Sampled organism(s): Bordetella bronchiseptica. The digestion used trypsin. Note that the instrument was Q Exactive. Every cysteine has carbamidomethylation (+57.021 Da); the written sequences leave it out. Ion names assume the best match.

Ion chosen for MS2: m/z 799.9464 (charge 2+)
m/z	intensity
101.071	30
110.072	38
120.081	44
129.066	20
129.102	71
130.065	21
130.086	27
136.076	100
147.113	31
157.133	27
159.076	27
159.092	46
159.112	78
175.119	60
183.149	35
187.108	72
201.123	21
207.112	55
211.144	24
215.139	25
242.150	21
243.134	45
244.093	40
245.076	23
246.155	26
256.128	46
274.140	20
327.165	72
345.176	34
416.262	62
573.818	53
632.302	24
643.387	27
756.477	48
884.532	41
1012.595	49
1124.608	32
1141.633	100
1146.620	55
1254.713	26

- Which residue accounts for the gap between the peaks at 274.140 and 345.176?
  With a residue mass of 71.037, alanine (A) matches the gap of 71.036.

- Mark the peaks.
  y1 (175.119), y2 (246.155), y4 (416.262), y6 (643.387), y7 (756.477), y8 (884.532), y9 (1012.595), y10 (1141.633), y11 (1254.713), b2 (187.108), b3 (274.140), b4 (345.176), y10-NH3 (1124.608), b3-H2O (256.128), b4-H2O (327.165), a2 (159.112), internal-SA (159.076), internal-IE-CO (215.139), internal-QL (242.150), internal-IE (243.134), imm Q (101.071)

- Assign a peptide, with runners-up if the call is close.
  SVSAIEQQLQVGIAR (prob. 99%)

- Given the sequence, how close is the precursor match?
  Theoretical m/z 799.9467; mass error -0.3 ppm.

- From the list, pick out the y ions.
  y1, y2, y4, y6, y7, y8, y9, y10 and y11.

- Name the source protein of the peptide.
  asparagine synthase (glutamine-hydrolyzing) (asnB_3, A0ABR4RGB7), residues 14 to 28.